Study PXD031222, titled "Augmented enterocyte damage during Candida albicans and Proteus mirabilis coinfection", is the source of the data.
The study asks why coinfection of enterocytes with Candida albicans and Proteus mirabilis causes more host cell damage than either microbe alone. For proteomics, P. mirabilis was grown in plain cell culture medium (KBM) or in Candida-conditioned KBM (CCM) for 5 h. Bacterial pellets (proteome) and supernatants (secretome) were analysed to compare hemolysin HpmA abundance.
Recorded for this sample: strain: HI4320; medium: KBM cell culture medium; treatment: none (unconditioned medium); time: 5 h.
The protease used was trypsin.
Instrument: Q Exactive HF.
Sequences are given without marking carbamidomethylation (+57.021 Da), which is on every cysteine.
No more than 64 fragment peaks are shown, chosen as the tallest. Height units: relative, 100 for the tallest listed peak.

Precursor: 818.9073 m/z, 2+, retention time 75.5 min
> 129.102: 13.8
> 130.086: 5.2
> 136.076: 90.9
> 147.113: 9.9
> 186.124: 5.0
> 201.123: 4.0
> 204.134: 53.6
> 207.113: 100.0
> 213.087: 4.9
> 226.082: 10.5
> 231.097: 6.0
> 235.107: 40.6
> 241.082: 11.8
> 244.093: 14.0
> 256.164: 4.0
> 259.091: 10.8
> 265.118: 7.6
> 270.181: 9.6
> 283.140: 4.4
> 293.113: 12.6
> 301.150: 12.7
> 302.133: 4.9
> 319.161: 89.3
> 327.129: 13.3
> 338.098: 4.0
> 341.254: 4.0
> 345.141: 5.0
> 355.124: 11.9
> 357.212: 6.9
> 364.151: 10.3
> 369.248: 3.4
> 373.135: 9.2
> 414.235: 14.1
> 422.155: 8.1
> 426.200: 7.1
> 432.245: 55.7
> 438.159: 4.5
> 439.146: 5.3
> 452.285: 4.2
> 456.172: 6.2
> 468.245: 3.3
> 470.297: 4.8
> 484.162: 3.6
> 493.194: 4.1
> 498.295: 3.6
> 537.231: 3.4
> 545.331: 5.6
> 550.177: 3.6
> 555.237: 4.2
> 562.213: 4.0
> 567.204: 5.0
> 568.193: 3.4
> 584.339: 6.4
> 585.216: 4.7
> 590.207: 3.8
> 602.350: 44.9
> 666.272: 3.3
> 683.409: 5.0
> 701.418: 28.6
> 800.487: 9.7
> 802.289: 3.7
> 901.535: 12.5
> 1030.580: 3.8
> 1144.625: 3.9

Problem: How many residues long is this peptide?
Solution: Number of residues: 15.

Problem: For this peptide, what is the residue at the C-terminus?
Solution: K, that is, lysine.

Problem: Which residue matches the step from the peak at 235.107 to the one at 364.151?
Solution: That is a gap of 129.044, so it matches glutamate (E) (residue mass 129.043).

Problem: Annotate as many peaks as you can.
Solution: y1 +K = 147.11 | y2 +G = 204.13 | y3 +N[Deamidated] = 319.16 | y4 +I = 432.25 | y5 +I = 545.33 | y6 +G = 602.35 | y7 +V = 701.42 | y8 +V = 800.49 | y9 +T = 901.54 | y10 +E = 1030.58 | y11 +N = 1144.63 | b2 +AY = 235.11 | b3 +E = 364.15 | b4 +E = 493.19 | y1-H2O = 129.10 | y1-NH3 = 130.09 | y2-H2O = 186.12 | y3-H2O = 301.15 | y3-NH3 = 302.13 | y4-H2O = 414.24 | b5-NH3 = 590.21 | a2 = 207.11 | TV internal = 201.12 | ET-H2O internal = 213.09 | EN-H2O internal = 226.08 | ET internal = 231.10 | EE-H2O internal = 241.08 | EN internal = 244.09 | VVG internal = 256.16 | EE internal = 259.09 | YE-CO internal = 265.12 | VGI internal = 270.18 | YE internal = 293.11 | NET-H2O internal = 327.13 | NET internal = 345.14 | EEN-H2O internal = 355.12 | TVVG internal = 357.21 | VVGI internal = 369.25 | EEN internal = 373.14 | YEE internal = 422.16 | immonium Y = 136.08

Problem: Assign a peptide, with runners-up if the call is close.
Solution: AYEENETVVGIIN[Deamidated]GK
Reliability: firm

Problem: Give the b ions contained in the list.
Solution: b2, b3 and b4.

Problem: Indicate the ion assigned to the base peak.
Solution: The peak at m/z 207.113 belongs to a2, i.e. the first 2 residues (AY), charge 1+, minus CO.

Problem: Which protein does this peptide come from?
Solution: 30S ribosomal protein S1 (rpsA, B4ET27, Proteus mirabilis), residues 101 to 115.